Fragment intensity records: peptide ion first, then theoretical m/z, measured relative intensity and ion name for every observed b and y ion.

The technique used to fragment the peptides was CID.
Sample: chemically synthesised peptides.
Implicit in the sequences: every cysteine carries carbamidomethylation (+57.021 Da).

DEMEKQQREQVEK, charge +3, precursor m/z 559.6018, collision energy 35
1. 788.426 1 [y6]
2. 781.386 2 [y12²⁺]
3. 765.846 35 [b12²⁺]
4. 761.313 2 [b6]
5. 716.864 100 [y11²⁺]
6. 701.325 9 [b11²⁺]
7. 651.344 46 [y10²⁺]
8. 633.255 2 [b5]
9. 632.325 1 [y5]
10. 587.761 24 [b9²⁺]
11. 586.823 21 [y9²⁺]
12. 523.240 12 [b8²⁺]
13. 505.160 6 [b4]
14. 503.282 2 [y4]
15. 458.746 4 [y7²⁺]
16. 394.717 2 [y6²⁺]
17. 376.117 3 [b3]
18. 375.224 1 [y3]
19. 276.155 2 [y2]
20. 245.077 13 [b2]

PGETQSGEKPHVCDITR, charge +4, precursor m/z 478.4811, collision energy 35
1. 997.488 4 [y8]
2. 814.396 2 [y14²⁺]
3. 786.326 2 [b8]
4. 763.377 6 [y6]
5. 699.843 39 [y12²⁺]
6. 664.308 23 [y5]
7. 657.284 5 [b7]
8. 656.327 24 [y11²⁺]
9. 627.817 5 [y10²⁺]
10. 624.304 2 [b12²⁺]
11. 605.288 100 [y16³⁺]
12. 600.262 4 [b6]
13. 586.281 12 [y15³⁺]
14. 579.602 2 [b16³⁺]
15. 574.770 36 [b11²⁺]
16. 563.295 9 [y9²⁺]
17. 543.267 18 [y14³⁺]
18. 513.230 4 [b5]
19. 509.584 2 [y13³⁺]
20. 508.225 11 [b14³⁺]
21. 504.278 25 [y4]
22. 499.248 11 [y8²⁺]
23. 469.882 24 [b13³⁺]
24. 466.898 20 [y12³⁺]
25. 457.714 3 [b9²⁺]
26. 450.721 3 [y7²⁺]
27. 437.887 5 [y11³⁺]
28. 416.539 3 [b12³⁺]
29. 389.251 8 [y3]
30. 385.172 5 [b4]
31. 383.516 8 [b11³⁺]
32. 382.192 21 [y6²⁺]
33. 375.866 2 [y9³⁺]
34. 333.168 1 [y8³⁺]
35. 332.658 3 [y5²⁺]
36. 284.124 4 [b3]
37. 276.167 3 [y2]
38. 175.119 1 [y1]
39. 155.081 2 [b2]

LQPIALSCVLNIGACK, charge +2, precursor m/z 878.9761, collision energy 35
1. 1515.802 15 [y14]
2. 1450.809 2 [b14]
3. 1379.771 3 [b13]
4. 1322.750 11 [b12]
5. 1305.665 10 [y12]
6. 1234.628 10 [y11]
7. 1209.666 5 [b11]
8. 1121.544 19 [y10]
9. 1095.623 10 [b10]
10. 1034.512 10 [y9]
11. 982.539 5 [b9]
12. 822.434 2 [y15²⁺]
13. 775.413 8 [y7]
14. 758.405 100 [y14²⁺]
15. 723.440 3 [b7]
16. 662.329 15 [y6]
17. 636.408 6 [b6]
18. 548.286 6 [y5]
19. 523.324 2 [b5]
20. 517.760 1 [y9²⁺]
21. 452.287 1 [b4]
22. 435.202 13 [y4]
23. 378.181 4 [y3]
24. 307.143 2 [y2]

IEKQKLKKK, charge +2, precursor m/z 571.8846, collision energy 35
1. 996.656 27 [b8]
2. 900.635 11 [y7]
3. 868.561 23 [b7]
4. 772.540 16 [y6]
5. 740.466 12 [b6]
6. 644.482 10 [y5]
7. 627.382 12 [b5]
8. 516.387 10 [y4]
9. 515.343 15 [y8²⁺]
10. 499.287 100 [b4]
11. 450.821 58 [y7²⁺]
12. 434.784 4 [b7²⁺]
13. 403.303 5 [y3]
14. 386.774 1 [y6²⁺]
15. 371.229 4 [b3]
16. 370.737 2 [b6²⁺]
17. 275.208 7 [y2]